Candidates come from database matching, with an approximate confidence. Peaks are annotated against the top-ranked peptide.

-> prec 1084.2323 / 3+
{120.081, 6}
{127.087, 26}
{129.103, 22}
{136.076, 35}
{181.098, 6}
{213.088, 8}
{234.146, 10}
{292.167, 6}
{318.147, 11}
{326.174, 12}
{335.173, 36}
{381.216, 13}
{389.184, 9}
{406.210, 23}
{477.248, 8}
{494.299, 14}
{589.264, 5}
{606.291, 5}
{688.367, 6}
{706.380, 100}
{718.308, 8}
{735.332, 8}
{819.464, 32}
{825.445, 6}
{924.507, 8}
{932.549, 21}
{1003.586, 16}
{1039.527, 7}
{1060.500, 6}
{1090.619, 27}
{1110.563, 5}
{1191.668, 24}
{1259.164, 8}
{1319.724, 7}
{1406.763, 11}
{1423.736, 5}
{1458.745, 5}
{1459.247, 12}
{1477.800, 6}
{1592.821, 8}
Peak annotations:
* 234.146 = y2+
* 381.216 = y3+
* 494.299 = y4+
* 706.380 = y6+
* 819.464 = y7+
* 932.549 = y8+
* 1003.586 = y9+
* 1090.619 = y10+
* 1191.668 = y11+
* 1319.724 = y12+
* 1406.763 = y13+
* 1477.800 = y14+
* 1592.821 = y15+
* 1458.745 = y27++
* 335.173 = b2+
* 406.210 = b3+
* 477.248 = b4+
* 606.291 = b5+
* 735.332 = b6+
* 1060.500 = b9+
* 129.103 = y1-H2O+
* 688.367 = y6-H2O+
* 318.147 = b2-NH3+
* 389.184 = b3-NH3+
* 589.264 = b5-NH3+
* 718.308 = b6-NH3+
* 213.088 = PD internal
* 326.174 = PDI internal
* 120.081 = F immonium
* 136.076 = Y immonium
* 1459.247 = y27++ iso1
Proposed sequence: YK[+43.0058]AAEEPDIKELEVDASQTSALLPDLFSK
Certainty: high, 85%
Alternatives: [+43.0058]-YKAAEEPDIKELEVDASQTSALLPDLFSK (very low, 5%)
Localization is not certain.
PTMs: carbamylation on K2 | Molecular formula: C144H228N34O51 | Theoretical neutral mass: 3249.6293 Da | Cleavages seen: 19 of 28 | Species: Pogona vitticeps | Observed mass: 3249.675 Da | Order not fixed by the main ion series: Y1-K2, P7-I9, K10-V14, P24-D25, S28-K29

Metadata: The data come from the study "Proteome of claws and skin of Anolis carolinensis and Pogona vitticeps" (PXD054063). The study's record names Anolis carolinensis and Pogona vitticeps. Sample conditions: material: back skin. Cleaved with trypsin. How were the spectra acquired? On Orbitrap Exploris 480, using HCD.